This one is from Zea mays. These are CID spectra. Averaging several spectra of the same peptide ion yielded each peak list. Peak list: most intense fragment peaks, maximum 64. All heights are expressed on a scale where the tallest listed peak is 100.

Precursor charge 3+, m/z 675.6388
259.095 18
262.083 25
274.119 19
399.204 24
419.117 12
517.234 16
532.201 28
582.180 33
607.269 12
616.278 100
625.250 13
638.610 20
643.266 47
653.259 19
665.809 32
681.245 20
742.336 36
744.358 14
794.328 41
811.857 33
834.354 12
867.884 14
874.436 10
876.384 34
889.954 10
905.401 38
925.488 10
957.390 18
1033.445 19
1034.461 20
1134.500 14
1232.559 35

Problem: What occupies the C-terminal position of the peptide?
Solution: R, arginine.

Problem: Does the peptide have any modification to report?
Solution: Yes, it is modified: carbamidomethylation on C2.

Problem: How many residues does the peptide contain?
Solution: Number of residues: 16.

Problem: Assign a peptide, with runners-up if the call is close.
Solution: IC(cam)EEYVPTQYVEDHSR
P(correct): 99%

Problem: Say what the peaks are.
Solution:
y10++: 616.278
y5: 643.266
b6: 794.328
y7: 905.401
y6: 742.336
y14++: 876.384
y13++: 811.857
internal C(cam)EEY: 582.180
y11++: 665.809
b4: 532.201
y3: 399.204
y8 M+1: 1034.461
y8: 1033.445
b2: 274.119
y8++: 517.234
y9: 1134.500
y14-NH3++: 867.884
y5-H2O: 625.250
internal C(cam)EE: 419.117
y10-H2O++: 607.269